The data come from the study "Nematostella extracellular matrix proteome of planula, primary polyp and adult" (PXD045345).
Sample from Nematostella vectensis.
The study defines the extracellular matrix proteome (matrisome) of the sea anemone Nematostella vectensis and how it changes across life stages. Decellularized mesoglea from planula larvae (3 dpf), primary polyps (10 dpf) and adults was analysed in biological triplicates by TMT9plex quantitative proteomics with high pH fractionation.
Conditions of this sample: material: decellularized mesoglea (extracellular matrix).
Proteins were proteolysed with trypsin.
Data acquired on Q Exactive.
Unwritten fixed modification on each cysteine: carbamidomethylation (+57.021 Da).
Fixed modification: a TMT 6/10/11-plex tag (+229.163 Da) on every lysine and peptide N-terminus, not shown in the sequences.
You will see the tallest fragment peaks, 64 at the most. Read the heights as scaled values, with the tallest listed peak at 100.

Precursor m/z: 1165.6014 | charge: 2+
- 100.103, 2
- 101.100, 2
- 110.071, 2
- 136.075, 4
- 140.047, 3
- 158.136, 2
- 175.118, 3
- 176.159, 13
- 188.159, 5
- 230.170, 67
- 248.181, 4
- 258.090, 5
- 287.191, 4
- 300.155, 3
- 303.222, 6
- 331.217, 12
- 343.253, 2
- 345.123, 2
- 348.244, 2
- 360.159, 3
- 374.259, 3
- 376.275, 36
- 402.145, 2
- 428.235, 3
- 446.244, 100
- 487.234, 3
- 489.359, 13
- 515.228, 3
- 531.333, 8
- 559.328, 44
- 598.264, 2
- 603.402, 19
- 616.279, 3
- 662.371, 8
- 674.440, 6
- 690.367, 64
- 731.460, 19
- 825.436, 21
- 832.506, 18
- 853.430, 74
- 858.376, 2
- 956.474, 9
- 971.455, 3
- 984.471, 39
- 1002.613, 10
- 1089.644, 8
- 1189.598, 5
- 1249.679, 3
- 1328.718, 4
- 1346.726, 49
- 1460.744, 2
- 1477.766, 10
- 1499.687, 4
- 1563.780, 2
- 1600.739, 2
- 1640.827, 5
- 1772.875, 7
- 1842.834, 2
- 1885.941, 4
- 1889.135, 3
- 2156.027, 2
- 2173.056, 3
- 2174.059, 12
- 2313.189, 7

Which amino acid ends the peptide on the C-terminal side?
Lysine, symbol K.

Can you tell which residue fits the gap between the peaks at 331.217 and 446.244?
gap=115.027; residue=aspartate (D); residue mass=115.027

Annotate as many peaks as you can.
136.075: imm Y
230.170: tag ion
258.090: internal PC
303.222: a1
331.217: b1
345.123: internal PCS
360.159: internal DIM
376.275: y1
402.145: internal PCSG
428.235: b2-H2O
446.244: b2
489.359: y2
515.228: internal PCSGL
531.333: a3
559.328: b3
603.402: y3
616.279: internal PCSGLT
662.371: a4
674.440: y4
690.367: b4
731.460: y5
825.436: a5
832.506: y6
853.430: b5
956.474: a6
984.471: b6
1002.613: y8
1089.644: y9
1249.679: y10
1328.718: y11-H2O
1346.726: y11
1460.744: y12-NH3
1477.766: y12
1640.827: y13

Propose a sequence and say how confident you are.
TDIMYMPCSGLTGANLK - almost certain, 99%

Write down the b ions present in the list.
b1, b2, b3, b4, b5 and b6.

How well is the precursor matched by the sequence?
Theory gives m/z 1165.6016; the error is then -0.1 ppm.

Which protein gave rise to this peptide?
Tr-type G domain-containing protein (NEMVEDRAFT_v1g85083, A7RKR5), residues 209 to 225.